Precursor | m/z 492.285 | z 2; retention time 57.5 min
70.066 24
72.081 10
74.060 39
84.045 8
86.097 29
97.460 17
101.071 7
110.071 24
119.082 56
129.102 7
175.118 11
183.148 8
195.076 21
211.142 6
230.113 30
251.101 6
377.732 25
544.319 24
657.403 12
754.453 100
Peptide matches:
1. TQPLAQLGR	99%
Molecular formula: C42H74N14O13
Calculated mass: 982.5560 Da
Cleavages seen: 4 of 8
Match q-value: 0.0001
Protein match: Splicing factor 3a, subunit 3 (CHLRE_06g297750v5, A0A2K3DQQ7)
Measured neutral mass: 982.555 Da
Order taken from the database: T1-Q2, A5-G8
Annotated peaks: 70.066 immonium P; 74.060 a1; 84.045 immonium Q-NH3; 86.097 immonium L/I; 101.071 immonium Q; 175.118 y1; 183.148 int. PL-CO; 211.142 int. PL; 230.113 b2; 377.732 y7^2; 544.319 y5; 657.403 y6; 754.453 y7

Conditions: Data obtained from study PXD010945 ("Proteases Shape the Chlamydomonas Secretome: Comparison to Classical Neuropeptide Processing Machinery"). The origin of the sample is Chlamydomonas reinhardtii. Experimental condition: material: soluble secretome of mating gametes; extract: SDS-PAGE gel slice, tryptic digest. Digestion of the proteins employed trypsin. The instrument in this experiment was Orbitrap Fusion.